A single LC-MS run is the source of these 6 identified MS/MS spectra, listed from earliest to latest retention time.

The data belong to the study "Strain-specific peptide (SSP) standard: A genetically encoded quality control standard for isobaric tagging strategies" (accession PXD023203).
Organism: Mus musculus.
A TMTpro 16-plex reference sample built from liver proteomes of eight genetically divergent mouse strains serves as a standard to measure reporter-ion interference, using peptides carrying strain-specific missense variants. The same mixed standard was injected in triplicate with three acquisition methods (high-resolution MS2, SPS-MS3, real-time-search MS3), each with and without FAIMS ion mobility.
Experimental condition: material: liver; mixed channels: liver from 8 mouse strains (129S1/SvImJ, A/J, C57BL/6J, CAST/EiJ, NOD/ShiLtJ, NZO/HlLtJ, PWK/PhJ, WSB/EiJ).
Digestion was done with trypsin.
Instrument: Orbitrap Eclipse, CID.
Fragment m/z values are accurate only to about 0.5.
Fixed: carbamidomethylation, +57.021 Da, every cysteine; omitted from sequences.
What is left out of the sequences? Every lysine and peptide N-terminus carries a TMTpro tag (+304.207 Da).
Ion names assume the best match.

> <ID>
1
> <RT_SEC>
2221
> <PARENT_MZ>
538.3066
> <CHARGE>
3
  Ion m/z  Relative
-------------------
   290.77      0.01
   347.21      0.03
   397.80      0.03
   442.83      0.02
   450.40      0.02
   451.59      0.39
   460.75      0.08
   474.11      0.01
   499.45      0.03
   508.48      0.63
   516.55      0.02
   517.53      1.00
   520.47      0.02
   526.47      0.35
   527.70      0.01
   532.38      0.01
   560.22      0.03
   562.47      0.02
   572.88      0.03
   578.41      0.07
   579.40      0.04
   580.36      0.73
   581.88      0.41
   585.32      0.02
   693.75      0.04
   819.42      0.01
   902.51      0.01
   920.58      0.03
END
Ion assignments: 517.53 = b8 2+ | 580.36 = y2 | 508.48 = b8-H2O 2+ | 581.88 = b9 2+ | 451.59 = y1 | 578.41 = b3 | 693.75 = y3 | 397.80 = y4 2+ | 920.58 = b7 | 572.88 = b9-H2O 2+ | 819.42 = b6
Suggested sequence: DASPGSTLEK
Estimated confidence: 0.98
PTMs: only the fixed ones
Mass error: +0.9 ppm
Organism: Mus musculus

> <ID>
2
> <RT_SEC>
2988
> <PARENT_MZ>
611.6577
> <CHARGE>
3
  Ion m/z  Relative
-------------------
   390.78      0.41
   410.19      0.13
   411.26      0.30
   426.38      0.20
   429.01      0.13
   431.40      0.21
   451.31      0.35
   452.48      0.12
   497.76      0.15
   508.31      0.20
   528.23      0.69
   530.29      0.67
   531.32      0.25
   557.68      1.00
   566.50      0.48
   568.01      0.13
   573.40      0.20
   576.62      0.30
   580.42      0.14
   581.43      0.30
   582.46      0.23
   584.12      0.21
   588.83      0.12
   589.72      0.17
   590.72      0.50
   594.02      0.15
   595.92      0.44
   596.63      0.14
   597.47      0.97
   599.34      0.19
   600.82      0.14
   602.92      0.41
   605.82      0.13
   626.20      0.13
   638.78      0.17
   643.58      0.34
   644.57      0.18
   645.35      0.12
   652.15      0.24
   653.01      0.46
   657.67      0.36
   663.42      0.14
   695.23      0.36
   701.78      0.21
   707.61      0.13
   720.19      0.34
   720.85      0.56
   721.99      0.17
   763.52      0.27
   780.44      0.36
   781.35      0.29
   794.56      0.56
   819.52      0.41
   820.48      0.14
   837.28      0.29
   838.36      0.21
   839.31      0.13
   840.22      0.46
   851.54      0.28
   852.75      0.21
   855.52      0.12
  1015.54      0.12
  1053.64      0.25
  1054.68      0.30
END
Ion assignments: 557.68 = y9 2+ | 530.29 = y4 | 595.92 = b8 2+ | 390.78 = y6 2+ | 819.52 = b5 | 780.44 = y6 | 643.58 = y5 or b9-H2O 2+ | 720.19 = b4 | 851.54 = y7 | 531.32 = y4 isotope | 1053.64 = b7 | 701.78 = b10 2+ | 431.40 = y3 | 426.38 = y7 2+ | 820.48 = b5 isotope | 707.61 = y12 2+
Suggested sequence: DGQDVYAHLVQQR
Estimated confidence: 0.99
PTMs: only the fixed ones
Mass error: +0.6 ppm
Organism: Mus musculus

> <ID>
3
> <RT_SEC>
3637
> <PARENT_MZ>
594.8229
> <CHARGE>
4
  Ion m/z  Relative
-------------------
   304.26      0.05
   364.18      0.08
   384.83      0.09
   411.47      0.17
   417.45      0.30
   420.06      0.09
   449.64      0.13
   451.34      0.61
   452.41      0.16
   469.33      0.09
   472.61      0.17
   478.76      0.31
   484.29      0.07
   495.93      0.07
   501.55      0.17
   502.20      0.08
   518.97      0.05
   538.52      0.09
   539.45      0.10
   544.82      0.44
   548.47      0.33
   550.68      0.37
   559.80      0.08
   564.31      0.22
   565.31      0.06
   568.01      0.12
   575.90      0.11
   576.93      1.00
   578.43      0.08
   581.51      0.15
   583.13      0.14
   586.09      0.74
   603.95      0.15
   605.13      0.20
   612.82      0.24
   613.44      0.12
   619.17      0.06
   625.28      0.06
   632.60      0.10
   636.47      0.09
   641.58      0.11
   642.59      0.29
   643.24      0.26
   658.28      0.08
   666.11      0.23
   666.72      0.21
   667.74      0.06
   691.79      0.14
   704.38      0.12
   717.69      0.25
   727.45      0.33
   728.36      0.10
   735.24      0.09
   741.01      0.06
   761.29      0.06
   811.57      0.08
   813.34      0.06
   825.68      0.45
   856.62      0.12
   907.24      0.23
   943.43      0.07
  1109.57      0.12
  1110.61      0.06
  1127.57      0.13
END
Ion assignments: 576.93 = b5 2+ | 451.34 = y3 | 825.68 = b10 2+ | 548.47 = b4 2+ | 727.45 = y5 | 717.69 = b8 2+ | 612.82 = y10 2+ | 907.24 = b11 2+ | 564.31 = y4 or y9 2+ | 472.61 = y7 2+ | 452.41 = y3 isotope | 603.95 = y10-H2O 2+ | 1127.57 = y9 | 856.62 = y6 | 641.58 = y11 2+ | 728.36 = y5 isotope | 420.06 = b2 2+ | 811.57 = y14-H2O 2+ | 364.18 = y5 2+ | 484.29 = b3 2+ | 943.43 = y7 | 304.26 = y2
Suggested sequence: KTEQGPPSSEYIFER
Estimated confidence: 0.99
PTMs: only the fixed ones
Mass error: +0.3 ppm
Organism: Mus musculus

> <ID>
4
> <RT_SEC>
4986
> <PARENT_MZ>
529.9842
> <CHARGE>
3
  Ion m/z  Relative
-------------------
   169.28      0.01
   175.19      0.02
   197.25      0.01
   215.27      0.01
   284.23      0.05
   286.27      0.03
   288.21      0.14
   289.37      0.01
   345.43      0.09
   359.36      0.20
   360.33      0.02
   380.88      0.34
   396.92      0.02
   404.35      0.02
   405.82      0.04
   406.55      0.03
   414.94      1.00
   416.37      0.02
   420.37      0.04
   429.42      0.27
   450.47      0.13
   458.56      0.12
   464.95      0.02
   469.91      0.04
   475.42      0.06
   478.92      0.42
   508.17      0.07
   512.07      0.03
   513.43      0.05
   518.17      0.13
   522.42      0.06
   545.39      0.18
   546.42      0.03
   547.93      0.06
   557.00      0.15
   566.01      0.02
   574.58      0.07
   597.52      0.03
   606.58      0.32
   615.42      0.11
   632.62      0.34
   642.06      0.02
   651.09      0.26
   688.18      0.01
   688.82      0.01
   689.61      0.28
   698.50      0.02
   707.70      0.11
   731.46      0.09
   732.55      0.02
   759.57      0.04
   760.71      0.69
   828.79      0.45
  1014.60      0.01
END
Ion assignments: 414.94 = y8 2+ | 760.71 = b5 | 828.79 = y8 | 478.92 = b7 2+ | 632.62 = y6 | 380.88 = b5 2+ | 606.58 = b10-H2O 2+ | 689.61 = b4 | 429.42 = b6 2+ | 651.09 = b11 2+ | 359.36 = y3 | 545.39 = y5 | 557.00 = b9-H2O 2+ | 288.21 = y2 | 450.47 = y9 2+ | 458.56 = y4 | 615.42 = b10 2+ or y6-NH3 | 707.70 = b12 2+ | 345.43 = b4 2+ | 731.46 = y7 | 508.17 = y10 2+ | 574.58 = b3 | 475.42 = b2 | 522.42 = b8 2+ | 513.43 = b8-H2O 2+ | 469.91 = b7-H2O 2+ | 546.42 = y5 isotope | 175.19 = y1 | 404.35 = b1 | 360.33 = y3 isotope | 566.01 = b9 2+ | 732.55 = y7 isotope
Suggested sequence: VAVDAPVSSVALR
Estimated confidence: 0.99
PTMs: only the fixed ones
Mass error: -0.6 ppm
Organism: Mus musculus

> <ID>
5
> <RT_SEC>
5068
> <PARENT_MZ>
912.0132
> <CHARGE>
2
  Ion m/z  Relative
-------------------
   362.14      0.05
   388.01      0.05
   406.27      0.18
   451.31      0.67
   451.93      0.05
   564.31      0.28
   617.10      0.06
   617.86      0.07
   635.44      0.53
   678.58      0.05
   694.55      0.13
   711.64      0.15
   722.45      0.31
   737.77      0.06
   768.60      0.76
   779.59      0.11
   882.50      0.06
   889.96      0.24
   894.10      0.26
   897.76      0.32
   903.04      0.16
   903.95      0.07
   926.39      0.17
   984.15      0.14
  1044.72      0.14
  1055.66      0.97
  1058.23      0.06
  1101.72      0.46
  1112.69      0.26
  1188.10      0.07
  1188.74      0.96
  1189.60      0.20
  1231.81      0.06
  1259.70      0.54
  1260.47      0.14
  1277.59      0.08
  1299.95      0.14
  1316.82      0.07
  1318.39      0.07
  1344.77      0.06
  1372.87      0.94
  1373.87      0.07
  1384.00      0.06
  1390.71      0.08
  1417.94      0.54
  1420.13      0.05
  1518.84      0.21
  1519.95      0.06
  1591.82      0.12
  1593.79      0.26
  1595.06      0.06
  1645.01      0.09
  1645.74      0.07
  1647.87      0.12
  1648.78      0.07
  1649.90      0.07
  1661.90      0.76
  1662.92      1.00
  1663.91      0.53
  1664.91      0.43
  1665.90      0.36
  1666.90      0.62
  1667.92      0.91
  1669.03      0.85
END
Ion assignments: 1055.66 = b7 | 1188.74 = y8 | 1372.87 = b10 | 768.60 = y4 | 451.31 = y1 | 1259.70 = b9 | 1417.94 = y10 | 635.44 = b3 | 1101.72 = y7 | 897.76 = y5 | 722.45 = b4 | 564.31 = y2 | 1112.69 = b8 | 1189.60 = y8 isotope | 406.27 = b1 | 903.04 = parent-H2O 2+ | 711.64 = y3 | 1044.72 = y6 | 694.55 = y3-NH3 or a4 | 779.59 = b5 | 1316.82 = y9 | 1373.87 = b10 isotope | 1344.77 = a10 | 1231.81 = a9
Suggested sequence: TTQSGFEGFLK
Estimated confidence: 0.99
PTMs: only the fixed ones
Mass error: -0.2 ppm
Organism: Mus musculus

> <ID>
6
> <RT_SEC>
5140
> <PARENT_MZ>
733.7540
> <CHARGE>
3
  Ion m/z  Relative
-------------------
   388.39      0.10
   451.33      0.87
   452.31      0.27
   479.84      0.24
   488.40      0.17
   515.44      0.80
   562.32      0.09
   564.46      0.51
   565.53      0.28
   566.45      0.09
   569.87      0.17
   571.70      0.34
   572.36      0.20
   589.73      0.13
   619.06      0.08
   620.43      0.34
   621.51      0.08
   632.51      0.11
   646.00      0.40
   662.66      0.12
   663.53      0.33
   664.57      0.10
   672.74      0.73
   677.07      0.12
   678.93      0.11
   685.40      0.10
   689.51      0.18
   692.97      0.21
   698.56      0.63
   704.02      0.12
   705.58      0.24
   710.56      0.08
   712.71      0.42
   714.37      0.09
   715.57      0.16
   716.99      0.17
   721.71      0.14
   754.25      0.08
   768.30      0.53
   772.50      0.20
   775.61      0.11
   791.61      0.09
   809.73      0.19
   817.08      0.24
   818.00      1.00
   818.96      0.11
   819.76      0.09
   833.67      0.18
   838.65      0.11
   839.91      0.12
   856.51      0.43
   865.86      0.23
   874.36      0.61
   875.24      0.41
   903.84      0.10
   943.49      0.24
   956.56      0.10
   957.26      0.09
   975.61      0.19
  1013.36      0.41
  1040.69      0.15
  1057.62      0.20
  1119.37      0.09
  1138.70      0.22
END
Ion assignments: 672.74 = b10 2+ | 856.51 = y8 | 1013.36 = b17 2+ | 663.53 = b10-H2O 2+ | 943.49 = y9 | 1057.62 = y10 | 772.50 = b5 | 833.67 = b14-H2O 2+ | 956.56 = b16 2+ | 562.32 = b3 | 714.37 = y13 2+ | 754.25 = b5-H2O
Suggested sequence: GLSPIWAINSPATAEVIR
Estimated confidence: 0.90
PTMs: only the fixed ones
Mass error: +0.8 ppm
Organism: Mus musculus